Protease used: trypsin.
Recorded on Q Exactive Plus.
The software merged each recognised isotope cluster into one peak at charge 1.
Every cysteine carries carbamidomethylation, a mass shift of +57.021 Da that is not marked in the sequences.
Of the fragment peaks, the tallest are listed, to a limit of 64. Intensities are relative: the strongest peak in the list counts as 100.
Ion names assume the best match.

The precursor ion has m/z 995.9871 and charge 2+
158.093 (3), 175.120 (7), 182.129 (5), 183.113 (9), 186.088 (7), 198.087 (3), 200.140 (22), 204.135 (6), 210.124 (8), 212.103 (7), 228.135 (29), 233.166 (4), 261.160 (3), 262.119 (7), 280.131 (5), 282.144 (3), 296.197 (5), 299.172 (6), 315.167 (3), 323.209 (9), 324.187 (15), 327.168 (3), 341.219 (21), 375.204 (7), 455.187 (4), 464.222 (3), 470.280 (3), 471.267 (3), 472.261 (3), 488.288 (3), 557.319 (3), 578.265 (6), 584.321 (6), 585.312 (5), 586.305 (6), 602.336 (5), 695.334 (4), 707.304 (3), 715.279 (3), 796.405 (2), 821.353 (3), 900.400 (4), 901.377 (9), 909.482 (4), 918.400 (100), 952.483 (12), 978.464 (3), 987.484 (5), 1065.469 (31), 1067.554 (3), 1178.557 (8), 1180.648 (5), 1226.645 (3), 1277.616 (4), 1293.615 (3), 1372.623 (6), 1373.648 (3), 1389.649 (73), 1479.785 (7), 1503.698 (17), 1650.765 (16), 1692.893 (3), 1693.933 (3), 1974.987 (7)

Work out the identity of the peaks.
204.14 = y2+; 464.22 = y4+; 578.27 = y5+; 707.30 = y6+; 821.35 = y7+; 918.40 = y8+; 1065.47 = y9+; 1178.56 = y10+; 1389.65 = y12+; 695.33 = y12++; 1503.70 = y13+; 1650.77 = y14+; 228.14 = b2+; 341.22 = b3+; 488.29 = b4+; 602.34 = b5+; 315.17 = y3-H2O+; 900.40 = y8-H2O+; 901.38 = y8-NH3+; 1372.62 = y12-NH3+; 210.12 = b2-H2O+; 323.21 = b3-H2O+; 324.19 = b3-NH3+; 470.28 = b4-H2O+; 471.27 = b4-NH3+; 584.32 = b5-H2O+; 585.31 = b5-NH3+; 796.41 = b7-NH3+; 909.48 = b8-NH3+; 200.14 = a2+; 987.48 = precursor-NH3++; 212.10 = internal NP; 233.17 = internal IF-CO; 261.16 = internal IF; 262.12 = internal FN; 375.20 = internal IFN; 455.19 = internal PNEN; 472.26 = internal IFNP; 715.28 = internal PNENME

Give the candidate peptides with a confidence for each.
QVIFNPNLFPNENMEGK
Posterior probability: 99%

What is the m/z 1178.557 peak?
It is y10+ at m/z 1178.557: the last 10 residues (LFPNENMEGK), charge 1+.

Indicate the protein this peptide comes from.
UPF0227 protein TUM16652_06370 (TUM16652_06370, A0ABD0BPX6), residues 85 to 101; number of other genes with the same peptide: 1.

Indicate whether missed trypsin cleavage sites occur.
No.

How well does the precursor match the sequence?
The theoretical m/z is 995.9882, which gives an error of -1.1 ppm.